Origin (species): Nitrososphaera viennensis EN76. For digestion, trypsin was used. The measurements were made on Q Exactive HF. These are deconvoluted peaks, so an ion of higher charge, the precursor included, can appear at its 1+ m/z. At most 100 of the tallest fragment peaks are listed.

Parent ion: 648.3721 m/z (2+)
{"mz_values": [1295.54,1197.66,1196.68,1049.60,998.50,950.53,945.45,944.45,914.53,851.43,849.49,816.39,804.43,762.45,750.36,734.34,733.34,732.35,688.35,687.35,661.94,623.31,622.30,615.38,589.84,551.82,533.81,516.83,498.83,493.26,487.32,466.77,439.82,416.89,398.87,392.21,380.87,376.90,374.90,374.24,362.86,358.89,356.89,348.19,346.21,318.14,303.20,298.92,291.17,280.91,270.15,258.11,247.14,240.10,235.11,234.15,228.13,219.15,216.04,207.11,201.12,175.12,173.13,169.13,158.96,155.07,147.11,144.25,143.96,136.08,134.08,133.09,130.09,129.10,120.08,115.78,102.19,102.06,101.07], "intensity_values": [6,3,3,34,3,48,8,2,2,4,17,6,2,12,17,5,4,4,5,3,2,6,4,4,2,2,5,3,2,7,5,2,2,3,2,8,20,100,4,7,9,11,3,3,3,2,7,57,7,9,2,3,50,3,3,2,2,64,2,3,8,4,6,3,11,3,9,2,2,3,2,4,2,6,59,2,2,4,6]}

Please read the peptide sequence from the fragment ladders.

For precursor m/z 648.3721 and charge 2+: neutral mass 1294.730 Da.

The y series is read from the C-terminus and starts from water plus a proton (19.018):
y1 147.11: +128.09 = K
y ion 303.20: +156.09 = a gap, perhaps R, or G + V
y ion 374.24: +71.04 = A
y ion 487.32: +113.08 = L/I
y ion 615.38: +128.06 = Q
y ion 762.45: +147.07 = F
y ion 849.49: +87.04 = S
y ion 950.53: +101.04 = T
y ion 1049.60: +99.07 = V
y ion 1196.68: +147.08 = F
Gap from the last y ion to MH+: 99.06 = V

The b-ion series, read from the N-terminus, with a start of 1.007 (one proton):
b2 247.14: +246.13 = a gap, perhaps F + V
b3 346.21: +99.07 = V

Combined: VFVTSFQLA[156.09]K. These steps give only the mass of each gap. L is written for L/I.

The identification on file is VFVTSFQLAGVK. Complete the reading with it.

GV weighs 156.090, for the gap of 156.09.
Its calculated mass is 1294.729 Da, and the precursor gives 1294.730.

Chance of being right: 99%
Marked peaks: 101.07 = imm. Q | 120.08 = imm. F | 129.10 = y1-H2O+ | 130.09 = y1-NH3+ | 147.11 = y1+ | 173.13 = internal-VT-CO | 201.12 = internal-VT | 207.11 = internal-SF-CO | 219.15 = a2+ | 228.13 = internal-AGV | 235.11 = internal-SF | 247.14 = b2+ | 303.20 = y3+ | 346.21 = b3+ | 348.19 = internal-FVT | 374.24 = y4+ | 466.77 = y9-H2O++ | 487.32 = y5+ | 615.38 = y6+ | 762.45 = y7+ | 849.49 = y8+ | 950.53 = y9+ | 1049.60 = y10+ | 1196.68 = y11+